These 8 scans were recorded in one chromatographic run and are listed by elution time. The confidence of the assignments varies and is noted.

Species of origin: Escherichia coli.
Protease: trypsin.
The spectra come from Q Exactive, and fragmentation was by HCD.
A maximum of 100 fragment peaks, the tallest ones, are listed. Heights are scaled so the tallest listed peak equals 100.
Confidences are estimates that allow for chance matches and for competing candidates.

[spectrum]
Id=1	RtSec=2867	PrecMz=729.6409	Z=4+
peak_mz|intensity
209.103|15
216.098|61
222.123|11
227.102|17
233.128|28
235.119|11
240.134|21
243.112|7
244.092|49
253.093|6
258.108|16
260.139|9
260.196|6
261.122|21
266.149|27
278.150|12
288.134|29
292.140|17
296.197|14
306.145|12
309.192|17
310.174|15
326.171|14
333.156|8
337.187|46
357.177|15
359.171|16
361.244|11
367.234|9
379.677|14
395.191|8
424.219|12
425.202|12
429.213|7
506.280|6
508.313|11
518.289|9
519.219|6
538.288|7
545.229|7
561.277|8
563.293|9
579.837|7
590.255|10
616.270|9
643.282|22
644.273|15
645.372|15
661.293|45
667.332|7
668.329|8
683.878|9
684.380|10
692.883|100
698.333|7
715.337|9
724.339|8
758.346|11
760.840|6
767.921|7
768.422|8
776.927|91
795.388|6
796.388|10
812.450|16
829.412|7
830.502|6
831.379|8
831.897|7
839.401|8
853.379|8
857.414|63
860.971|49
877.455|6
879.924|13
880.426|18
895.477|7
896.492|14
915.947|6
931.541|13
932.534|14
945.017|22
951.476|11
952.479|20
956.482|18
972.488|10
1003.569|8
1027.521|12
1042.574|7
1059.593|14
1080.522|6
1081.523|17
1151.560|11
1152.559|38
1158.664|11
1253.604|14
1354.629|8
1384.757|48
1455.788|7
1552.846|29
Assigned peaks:
260.196  y2
361.244  y3
508.313  y4
645.372  y5
931.541  y7
1059.593  y8
1158.664  y9
579.837  y9++
1384.757  y11
692.883  y11++
1455.788  y12
1552.846  y13
776.927  y13++
518.289  y13+++
812.450  y14++
860.971  y15++
896.492  y16++
945.017  y17++
333.156  b3
519.219  b5
590.255  b6
661.293  b7
758.346  b8
857.414  b9
956.482  b10
1027.521  b11
1042.574  y8-NH3
683.878  y11-H2O++
767.921  y13-H2O++
643.282  b7-H2O
644.273  b7-NH3
839.401  b9-H2O
227.102  internal PE
240.134  internal AAP
258.108  internal GEA
266.149  internal PAP
296.197  internal PVV
326.171  internal PEV
337.187  internal APAP
357.177  internal EVQ
367.234  internal APVV
395.191  internal PAPE
684.380  y11-H2O++ M+1
768.422  y13-H2O++ M+1
Proposed peptides: {"FGQGEAAPVVAPAPAPAPEVQTK(cam)HFTLK": "60%", "FGQGEAAPVVAPAPAPAPEVQTKH(cam)FTLK": "15%"}
Precursor neutral mass: 2914.534 Da

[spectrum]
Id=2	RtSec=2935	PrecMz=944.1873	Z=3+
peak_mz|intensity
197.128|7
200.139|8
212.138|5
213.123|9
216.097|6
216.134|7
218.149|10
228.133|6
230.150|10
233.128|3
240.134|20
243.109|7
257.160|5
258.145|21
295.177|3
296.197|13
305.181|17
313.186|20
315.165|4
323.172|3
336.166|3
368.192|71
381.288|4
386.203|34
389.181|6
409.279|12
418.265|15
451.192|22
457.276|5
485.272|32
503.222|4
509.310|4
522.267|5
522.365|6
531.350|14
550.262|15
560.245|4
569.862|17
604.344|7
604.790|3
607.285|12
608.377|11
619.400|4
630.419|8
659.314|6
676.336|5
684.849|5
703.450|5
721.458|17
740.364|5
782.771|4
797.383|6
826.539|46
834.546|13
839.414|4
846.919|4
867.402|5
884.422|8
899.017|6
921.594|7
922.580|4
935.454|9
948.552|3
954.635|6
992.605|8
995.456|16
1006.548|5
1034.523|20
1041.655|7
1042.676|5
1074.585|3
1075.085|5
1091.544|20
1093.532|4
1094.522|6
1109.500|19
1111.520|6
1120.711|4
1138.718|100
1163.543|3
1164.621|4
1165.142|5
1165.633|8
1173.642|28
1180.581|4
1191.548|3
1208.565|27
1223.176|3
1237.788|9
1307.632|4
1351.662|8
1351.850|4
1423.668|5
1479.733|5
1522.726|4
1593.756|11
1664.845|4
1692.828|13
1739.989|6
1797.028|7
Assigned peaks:
218.149  y2
305.181  y3
418.265  y4
531.350  y5
630.419  y6
826.539  y8
954.635  y9
1041.655  y10
1138.718  y11
569.862  y11++
1237.788  y12
619.400  y12++
1739.989  y16
1797.028  y17
899.017  y17++
948.552  y18++
1074.585  y20++
1173.642  y22++
1223.176  y23++
258.145  b2
386.203  b3
485.272  b4
935.454  b8
1034.523  b9
1091.544  b10
1351.662  b12
676.336  b12++
1479.733  b13
740.364  b13++
1593.756  b14
797.383  b14++
1692.828  b15
846.919  b15++
200.139  y2-H2O
1120.711  y11-H2O
1165.142  y22-NH3++
240.134  b2-H2O
368.192  b3-H2O
230.150  a2
457.276  a4
1664.845  a15
197.128  internal VP
216.097  internal SQ
216.134  internal SK
228.133  internal QV
243.109  internal QN
295.177  internal PSK-H2O
296.197  internal PVV
313.186  internal PSK
315.165  internal SQV
336.166  internal PTH
389.181  internal PYQ
409.279  internal PVVI
451.192  internal PTHD
503.222  internal PYQN
509.310  internal PSKPV
522.365  internal PVVIL
550.262  internal PTHDV
607.285  internal PTHDVG
608.377  internal PSKPVV
1075.085  y20++ M+1
Proposed peptides: {"(cam)-ISQVPTHDVGPYQNVPSKPVVILSAK": "65%"}
Precursor neutral mass: 2829.540 Da

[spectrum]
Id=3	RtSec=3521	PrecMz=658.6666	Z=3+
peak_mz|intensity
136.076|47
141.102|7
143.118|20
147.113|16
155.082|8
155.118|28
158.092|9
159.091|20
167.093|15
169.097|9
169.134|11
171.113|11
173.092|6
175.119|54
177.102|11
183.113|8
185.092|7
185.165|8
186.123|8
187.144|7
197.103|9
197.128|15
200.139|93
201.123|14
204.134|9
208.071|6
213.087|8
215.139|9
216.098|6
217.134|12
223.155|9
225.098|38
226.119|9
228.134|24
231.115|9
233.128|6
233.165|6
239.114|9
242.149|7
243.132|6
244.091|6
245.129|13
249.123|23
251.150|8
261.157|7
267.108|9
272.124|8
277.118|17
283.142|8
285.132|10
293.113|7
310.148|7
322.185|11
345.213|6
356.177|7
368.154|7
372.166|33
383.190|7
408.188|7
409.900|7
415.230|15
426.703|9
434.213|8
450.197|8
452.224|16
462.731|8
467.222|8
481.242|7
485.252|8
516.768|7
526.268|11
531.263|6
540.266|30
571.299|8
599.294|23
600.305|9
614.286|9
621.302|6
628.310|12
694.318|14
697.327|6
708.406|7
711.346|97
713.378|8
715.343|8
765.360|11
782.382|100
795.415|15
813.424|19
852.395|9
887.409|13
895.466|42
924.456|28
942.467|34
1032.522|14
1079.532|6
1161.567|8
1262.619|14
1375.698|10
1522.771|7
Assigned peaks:
175.119  y1
467.222  y3
614.286  y4
711.346  y5
356.177  y5++
782.382  y6
895.466  y7
1032.522  y8
516.768  y8++
1161.567  y9
1262.619  y10
1375.698  y11
1522.771  y12
228.134  b2
452.224  b4
599.294  b5
813.424  b7
942.467  b8
1079.532  b9
540.266  b9++
158.092  y1-NH3
450.197  y3-NH3
694.318  y5-NH3
765.360  y6-NH3
434.213  b4-H2O
795.415  b7-H2O
924.456  b8-H2O
462.731  b8-H2O++
531.263  b9-H2O++
200.139  a2
571.299  a5
141.102  internal AP-CO
169.097  internal AP
183.113  internal IS-H2O
187.144  internal IT-CO
197.103  internal SH-CO
197.128  internal IT-H2O
201.123  internal IS
215.139  internal IT
217.134  internal PF-CO
223.155  internal HI-CO
225.098  internal SH
239.114  internal EH-CO
245.129  internal PF
251.150  internal HI
267.108  internal EH
285.132  internal HF
293.113  internal YE
322.185  internal HIA
368.154  internal TEH
372.166  internal SHF
408.188  internal PFY
481.242  internal ITEH
485.252  internal ISHF
136.076  immonium Y
Proposed peptides: {"(cam)-GISHFITEHIAPFYER": "70%"}
Precursor neutral mass: 1972.978 Da

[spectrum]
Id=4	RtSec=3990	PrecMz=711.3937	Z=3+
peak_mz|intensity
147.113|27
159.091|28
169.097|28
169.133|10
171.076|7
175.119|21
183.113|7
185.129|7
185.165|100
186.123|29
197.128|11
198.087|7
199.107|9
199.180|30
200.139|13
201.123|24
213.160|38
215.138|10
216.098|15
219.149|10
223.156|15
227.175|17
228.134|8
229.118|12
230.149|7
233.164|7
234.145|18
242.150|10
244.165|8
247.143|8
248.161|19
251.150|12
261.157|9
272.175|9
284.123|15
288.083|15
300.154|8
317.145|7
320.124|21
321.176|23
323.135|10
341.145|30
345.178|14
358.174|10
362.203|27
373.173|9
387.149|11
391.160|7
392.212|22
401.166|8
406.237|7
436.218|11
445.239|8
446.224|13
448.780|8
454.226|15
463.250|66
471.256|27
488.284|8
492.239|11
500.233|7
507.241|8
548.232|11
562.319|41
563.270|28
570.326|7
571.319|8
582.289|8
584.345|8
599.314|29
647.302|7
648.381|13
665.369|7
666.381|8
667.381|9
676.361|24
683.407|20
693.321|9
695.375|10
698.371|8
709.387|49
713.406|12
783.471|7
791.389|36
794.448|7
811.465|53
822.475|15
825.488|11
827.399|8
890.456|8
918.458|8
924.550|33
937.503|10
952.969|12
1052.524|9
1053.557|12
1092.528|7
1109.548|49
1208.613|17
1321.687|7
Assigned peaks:
147.113  y1
248.161  y2
362.203  y3
463.250  y4
562.319  y5
709.387  y6
822.475  y7
937.503  y8
1052.524  y9
1109.548  y10
1208.613  y11
213.160  b2
570.326  b5
683.407  b6
811.465  b7
406.237  b7++
924.550  b8
230.149  y2-H2O
345.178  y3-NH3
445.239  y4-H2O
446.224  y4-NH3
1092.528  y10-NH3
666.381  b6-NH3
794.448  b7-NH3
185.165  a2
783.471  a7
183.113  internal VT-H2O
198.087  internal TN-H2O
201.123  internal VT
216.098  internal TN
219.149  internal FV-CO
229.118  internal DL
233.164  internal LF-CO
242.150  internal IQ
247.143  internal FV
261.157  internal LF
288.083  internal GDD
317.145  internal TNT
358.174  internal GDK(cam)
387.149  internal VGDD
401.166  internal GDDL
471.256  internal LGDK(cam)
Proposed peptides: {"VLGDK(cam)IQLVGDDLFVTNTK": "35%", "(cam)-VLGDKIQLVGDDLFVTNTK": "20%", "VLGD(cam)KIQLVGDDLFVTNTK": "15%"}
Precursor neutral mass: 2131.159 Da

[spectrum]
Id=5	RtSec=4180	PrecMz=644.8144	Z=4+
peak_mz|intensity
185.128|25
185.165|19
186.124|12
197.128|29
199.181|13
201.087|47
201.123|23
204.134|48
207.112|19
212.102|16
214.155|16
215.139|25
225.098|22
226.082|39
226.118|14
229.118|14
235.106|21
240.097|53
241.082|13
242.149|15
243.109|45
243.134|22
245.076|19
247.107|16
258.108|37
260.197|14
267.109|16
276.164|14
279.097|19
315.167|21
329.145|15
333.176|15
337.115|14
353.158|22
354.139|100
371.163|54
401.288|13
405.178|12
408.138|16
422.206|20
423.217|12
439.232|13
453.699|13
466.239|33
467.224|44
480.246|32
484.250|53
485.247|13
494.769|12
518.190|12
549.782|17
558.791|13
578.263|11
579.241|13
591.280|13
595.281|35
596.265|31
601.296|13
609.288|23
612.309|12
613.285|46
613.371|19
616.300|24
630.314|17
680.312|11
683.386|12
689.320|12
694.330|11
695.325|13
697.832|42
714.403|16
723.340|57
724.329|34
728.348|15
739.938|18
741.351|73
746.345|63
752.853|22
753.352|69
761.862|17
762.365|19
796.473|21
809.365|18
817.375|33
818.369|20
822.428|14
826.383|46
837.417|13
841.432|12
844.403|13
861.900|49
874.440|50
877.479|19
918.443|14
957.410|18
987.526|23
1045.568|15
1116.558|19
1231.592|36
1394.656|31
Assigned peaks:
204.134  y1
333.176  y2
480.246  y3
609.288  y4
746.345  y5
874.440  y6
987.526  y7
1116.558  y8
558.791  y8++
1231.592  y9
616.300  y9++
1394.656  y10
697.832  y10++
761.862  y11++
826.383  y12++
861.900  y13++
918.443  y14++
243.109  b2
371.163  b3
484.250  b4
741.351  b6
186.124  y1-H2O
315.167  y2-H2O
591.280  y4-H2O
549.782  y8-H2O++
689.320  y10-NH3++
752.853  y11-H2O++
753.352  y11-NH3++
817.375  y12-H2O++
225.098  b2-H2O
226.082  b2-NH3
353.158  b3-H2O
354.139  b3-NH3
466.239  b4-H2O
467.224  b4-NH3
595.281  b5-H2O
596.265  b5-NH3
723.340  b6-H2O
724.329  b6-NH3
185.128  internal LA
201.087  internal AE
214.155  internal QL-CO
215.139  internal LE-CO
240.097  internal EQ-H2O
242.149  internal QL
243.134  internal LE
245.076  internal DE
258.108  internal EQ
267.109  internal HE
279.097  internal YD
329.145  internal AEQ
408.138  internal YDE
762.365  y11++ M+1
Proposed peptides: {"QNQLEQLAEQYDELKHEFEK(cam)": "55%", "QNQLEQLAEQYDELKHEFE(cam)K": "20%"}
Precursor neutral mass: 2575.228 Da

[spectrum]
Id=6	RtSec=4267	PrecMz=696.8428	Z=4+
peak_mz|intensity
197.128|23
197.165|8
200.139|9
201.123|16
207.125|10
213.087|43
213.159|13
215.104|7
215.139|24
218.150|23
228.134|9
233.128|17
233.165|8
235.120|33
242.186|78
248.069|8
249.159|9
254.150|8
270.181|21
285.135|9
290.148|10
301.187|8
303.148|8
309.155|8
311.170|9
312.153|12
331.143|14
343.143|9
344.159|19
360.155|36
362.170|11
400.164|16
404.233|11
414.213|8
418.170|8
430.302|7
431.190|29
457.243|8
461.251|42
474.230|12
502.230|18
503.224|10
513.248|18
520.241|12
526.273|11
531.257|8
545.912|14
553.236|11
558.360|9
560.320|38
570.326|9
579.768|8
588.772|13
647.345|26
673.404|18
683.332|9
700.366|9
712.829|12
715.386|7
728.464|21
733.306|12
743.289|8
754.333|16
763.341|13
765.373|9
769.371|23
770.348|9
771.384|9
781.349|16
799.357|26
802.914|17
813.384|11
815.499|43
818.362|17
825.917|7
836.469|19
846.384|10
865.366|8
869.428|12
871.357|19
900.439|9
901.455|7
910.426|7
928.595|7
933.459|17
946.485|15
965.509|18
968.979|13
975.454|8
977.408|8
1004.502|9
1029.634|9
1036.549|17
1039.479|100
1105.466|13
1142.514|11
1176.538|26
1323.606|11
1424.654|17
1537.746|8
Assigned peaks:
218.150  y2
404.233  y3
461.251  y4
560.320  y5
673.404  y6
836.469  y7
965.509  y8
1036.549  y9
331.143  b2
418.170  b3
531.257  b4
765.373  b6
754.333  b12++
503.224  b12+++
818.362  b13++
545.912  b13+++
910.426  b15++
200.139  y2-H2O
201.123  y2-NH3
400.164  b3-H2O
513.248  b4-H2O
303.148  a2
270.181  internal IVG
414.213  internal VGWA
Proposed peptides: {"(cam)-IC(cam)SIPHPSYHEEQLAEYIVGWAK": "90%"}
Backbone bonds with an ion: 14 of 22; Protein match: Cytosol non-specific dipeptidase (pepD, P15288); Precursor neutral mass: 2783.342 Da

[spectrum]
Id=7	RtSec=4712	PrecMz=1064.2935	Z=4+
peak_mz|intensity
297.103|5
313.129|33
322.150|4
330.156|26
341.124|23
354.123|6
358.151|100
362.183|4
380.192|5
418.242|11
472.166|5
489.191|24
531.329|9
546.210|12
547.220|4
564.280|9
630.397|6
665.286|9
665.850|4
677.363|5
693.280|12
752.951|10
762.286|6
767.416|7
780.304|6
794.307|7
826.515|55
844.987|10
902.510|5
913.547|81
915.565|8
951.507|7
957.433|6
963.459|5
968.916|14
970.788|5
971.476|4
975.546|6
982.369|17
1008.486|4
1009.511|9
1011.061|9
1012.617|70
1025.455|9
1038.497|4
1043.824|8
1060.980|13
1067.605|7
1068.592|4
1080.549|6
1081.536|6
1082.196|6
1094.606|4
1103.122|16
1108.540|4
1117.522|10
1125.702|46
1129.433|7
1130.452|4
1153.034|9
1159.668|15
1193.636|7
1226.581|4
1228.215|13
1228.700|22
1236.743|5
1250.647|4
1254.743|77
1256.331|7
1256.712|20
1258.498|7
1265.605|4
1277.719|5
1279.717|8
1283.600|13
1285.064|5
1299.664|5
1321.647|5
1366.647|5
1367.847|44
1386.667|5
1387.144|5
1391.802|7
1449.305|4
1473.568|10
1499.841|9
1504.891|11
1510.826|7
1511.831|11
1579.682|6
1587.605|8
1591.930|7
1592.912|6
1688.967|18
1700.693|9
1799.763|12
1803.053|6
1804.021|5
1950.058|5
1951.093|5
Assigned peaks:
418.242  y4
531.329  y5
630.397  y6
826.515  y8
913.547  y9
1012.617  y10
1125.702  y11
1254.743  y12
1367.847  y13
1504.891  y14
752.951  y14++
1591.930  y15
1688.967  y16
844.987  y16++
1950.058  y18
975.546  y18++
1011.061  y19++
1067.605  y20++
1103.122  y21++
1159.668  y22++
1228.215  y23++
1277.719  y24++
1299.664  y37+++
358.151  b2
489.191  b3
546.210  b4
693.280  b5
780.304  b6
982.369  b8
1129.433  b9
1473.568  b12
1587.605  b14
794.307  b14++
1700.693  b15
1799.763  b16
968.916  b17++
1025.455  b18++
1060.980  b19++
1117.522  b20++
1153.034  b21++
1226.581  b22++
1283.600  b23++
1043.824  b28+++
1081.536  b29+++
1236.743  y12-H2O
1094.606  y21-NH3++
1366.647  b25-H2O++
330.156  a2
665.286  a5
322.150  internal PSH
362.183  internal HLE-H2O
380.192  internal HLE
564.280  internal PSHLE
677.363  internal PSHLEI
Proposed peptides: {"YH(cam)MGFSSDFQTDGGLVHLALAFNPSHLEIVSPVVIGSVR": "60%", "(cam)-YHMGFSSDFQTDGGLVHLALAFNPSHLEIVSPVVIGSVR": "10%"}
Precursor neutral mass: 4253.145 Da

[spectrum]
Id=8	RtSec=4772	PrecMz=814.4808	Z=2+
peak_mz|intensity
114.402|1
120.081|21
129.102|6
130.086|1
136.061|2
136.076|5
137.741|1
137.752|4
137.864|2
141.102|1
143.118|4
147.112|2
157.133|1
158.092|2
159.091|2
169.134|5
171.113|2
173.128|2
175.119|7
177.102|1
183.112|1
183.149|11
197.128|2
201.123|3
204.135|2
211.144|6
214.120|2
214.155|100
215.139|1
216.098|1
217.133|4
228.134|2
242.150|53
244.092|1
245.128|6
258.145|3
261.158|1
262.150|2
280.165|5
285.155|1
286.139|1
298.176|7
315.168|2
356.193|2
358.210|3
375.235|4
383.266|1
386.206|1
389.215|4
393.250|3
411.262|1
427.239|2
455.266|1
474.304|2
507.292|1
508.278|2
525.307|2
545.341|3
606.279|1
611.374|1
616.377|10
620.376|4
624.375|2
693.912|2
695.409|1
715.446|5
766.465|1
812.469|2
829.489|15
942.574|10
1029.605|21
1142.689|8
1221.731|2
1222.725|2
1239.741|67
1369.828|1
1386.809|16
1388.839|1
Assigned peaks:
175.119  y1
262.150  y2
375.235  y3
474.304  y4
545.341  y5
616.377  y6
715.446  y7
829.489  y8
942.574  y9
1029.605  y10
1142.689  y11
1239.741  y12
620.376  y12++
1386.809  y13
693.912  y13++
242.150  b2
389.215  b3
158.092  y1-NH3
358.210  y3-NH3
812.469  y8-NH3
1221.731  y12-H2O
1222.725  y12-NH3
611.374  y12-H2O++
214.155  a2
143.118  internal VA-CO
171.113  internal VA
173.128  internal LS-CO
183.112  internal LS-H2O
183.149  internal PL-CO
201.123  internal LS
211.144  internal PL
214.120  internal NV
217.133  internal FP-CO
228.134  internal IN
245.128  internal FP
261.158  internal LF
280.165  internal PLS-H2O
285.155  internal NVA
298.176  internal PLS
315.168  internal SIN
356.193  internal NVAA
411.262  internal PLSI
525.307  internal PLSIN
624.375  internal PLSINV
120.081  immonium F
Proposed peptides: {"(cam)-ALFPLSINVAAVLSR": "70%"}
Precursor neutral mass: 1626.947 Da